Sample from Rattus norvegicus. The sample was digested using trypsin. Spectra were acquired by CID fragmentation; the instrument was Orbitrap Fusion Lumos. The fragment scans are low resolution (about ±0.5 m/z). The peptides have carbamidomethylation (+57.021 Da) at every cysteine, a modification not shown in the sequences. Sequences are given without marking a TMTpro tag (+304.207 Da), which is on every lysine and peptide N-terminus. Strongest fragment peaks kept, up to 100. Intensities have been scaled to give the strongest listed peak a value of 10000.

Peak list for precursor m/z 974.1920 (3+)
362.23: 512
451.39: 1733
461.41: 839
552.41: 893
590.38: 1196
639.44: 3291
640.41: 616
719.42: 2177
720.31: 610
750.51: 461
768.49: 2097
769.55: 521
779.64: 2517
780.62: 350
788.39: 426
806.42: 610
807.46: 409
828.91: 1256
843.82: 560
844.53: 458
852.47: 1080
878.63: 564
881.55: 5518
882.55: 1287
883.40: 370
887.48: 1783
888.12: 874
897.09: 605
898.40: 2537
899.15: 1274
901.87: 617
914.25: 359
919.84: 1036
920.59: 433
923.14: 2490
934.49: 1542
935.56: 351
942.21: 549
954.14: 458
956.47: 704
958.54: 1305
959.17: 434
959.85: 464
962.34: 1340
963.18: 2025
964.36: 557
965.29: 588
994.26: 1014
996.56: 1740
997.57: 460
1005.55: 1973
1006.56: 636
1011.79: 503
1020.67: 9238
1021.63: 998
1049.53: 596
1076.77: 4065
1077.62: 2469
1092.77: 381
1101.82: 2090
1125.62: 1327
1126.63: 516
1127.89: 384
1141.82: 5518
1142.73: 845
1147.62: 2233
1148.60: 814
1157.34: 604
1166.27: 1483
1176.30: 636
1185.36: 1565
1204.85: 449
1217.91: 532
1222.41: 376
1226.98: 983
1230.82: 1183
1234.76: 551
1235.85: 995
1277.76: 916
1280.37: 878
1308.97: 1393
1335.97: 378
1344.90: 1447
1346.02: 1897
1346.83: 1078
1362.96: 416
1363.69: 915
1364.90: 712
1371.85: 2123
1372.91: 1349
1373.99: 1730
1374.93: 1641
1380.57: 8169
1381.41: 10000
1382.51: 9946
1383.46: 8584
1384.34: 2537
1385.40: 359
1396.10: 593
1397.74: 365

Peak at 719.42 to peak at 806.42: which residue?
A gap of 87.00 fits serine (S), residue mass 87.03.

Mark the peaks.
451.39 y1; 552.41 y2; 639.44 y3; 768.49 y4; 881.55 y5; 996.56 y6; 1125.62 y7; 779.64 y8^2+; 887.48 y10^2+; 923.14 y11^2+; 958.54 y12^2+; 994.26 y13^2+; 1101.82 y15^2+; 1166.27 y16^2+; 1230.82 y17^2+; 1280.37 y18^2+; 362.23 b1; 461.41 b2; 590.38 b3; 719.42 b4; 806.42 b5; 934.49 b6; 1005.55 b7; 1147.62 b9; 1234.76 b10; 1363.69 b11; 898.40 b12^2+; 963.18 b13^2+; 1020.67 b14^2+; 1141.82 b16^2+; 1185.36 b17^2+; 1235.85 b18^2+; 750.51 y4-H2O; 788.39 b5-H2O; 1076.77 b8 or b15^2+; 640.41 y3 M+1; 720.31 b4 M+1; 769.55 y4 M+1; 807.46 b5 M+1; 882.55 y5 M+1; 935.56 b6 M+1; 997.57 y6 M+1; 1006.56 b7 M+1; 1126.63 y7 M+1; 1148.60 b9 M+1

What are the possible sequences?
1. GVEESQAAASEKEDLESTK: very high, 99%

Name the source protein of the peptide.
GOLD domain-containing protein (Tmed8, A0ABK0M1P8), residues 30 to 48.